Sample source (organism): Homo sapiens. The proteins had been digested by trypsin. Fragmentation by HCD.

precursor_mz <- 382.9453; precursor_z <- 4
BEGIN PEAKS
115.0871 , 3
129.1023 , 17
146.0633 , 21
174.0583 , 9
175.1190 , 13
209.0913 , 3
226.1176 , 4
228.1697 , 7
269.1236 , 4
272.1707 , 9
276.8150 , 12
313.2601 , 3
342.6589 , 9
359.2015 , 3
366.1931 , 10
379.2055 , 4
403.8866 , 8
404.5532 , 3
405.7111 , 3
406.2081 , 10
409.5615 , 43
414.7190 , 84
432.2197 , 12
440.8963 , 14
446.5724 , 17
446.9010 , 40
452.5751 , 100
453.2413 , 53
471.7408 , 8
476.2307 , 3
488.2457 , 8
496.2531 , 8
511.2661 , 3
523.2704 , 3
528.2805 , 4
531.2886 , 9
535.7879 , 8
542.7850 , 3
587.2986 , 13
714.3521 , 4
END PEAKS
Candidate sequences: {"[+42.0106]-MERKNPSRESPR": 0.99}
Modified residues: acetylation on the N-terminus | Theoretical neutral mass: 1527.7576 Da | Matched intensity: 62% | Bonds covered: 10 of 11 | Protein match: CLOCK-interacting pacemaker (CIPC, Q9C0C6) | Organism: Homo sapiens | Precursor neutral mass: 1527.752 Da
Interpreted peaks: 175.1190 y1 | 272.1707 y2 | 359.2015 y3 | 488.2457 y4 | 366.1931 y6(2+) | 414.7190 y7(2+) | 276.8150 y7(3+) | 471.7408 y8(2+) | 535.7879 y9(2+) | 409.5615 y10(3+) | 452.5751 y11(3+) | 174.0583 b1 | 587.2986 b4 | 714.3521 y6-17 | 405.7111 y7-18(2+) | 406.2081 y7-17(2+) | 342.6589 b5-17(2+) | 146.0633 a1